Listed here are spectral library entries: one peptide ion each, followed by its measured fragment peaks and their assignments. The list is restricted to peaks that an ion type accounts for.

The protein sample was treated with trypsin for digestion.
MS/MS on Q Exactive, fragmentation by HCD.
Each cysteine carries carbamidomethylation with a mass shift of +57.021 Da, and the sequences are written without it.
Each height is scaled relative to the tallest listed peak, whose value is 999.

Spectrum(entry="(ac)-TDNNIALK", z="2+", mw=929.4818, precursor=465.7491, data=[(116.0706, 617, "a1"), (129.1021, 792, "y1-H2O"), (130.0863, 584, "y1-NH3"), (144.0649, 587, "b1"), (147.1125, 999, "y1"), (260.1957, 482, "y2"), (331.2336, 586, "y3"), (787.4288, 405, "y7")])
Probability: 99%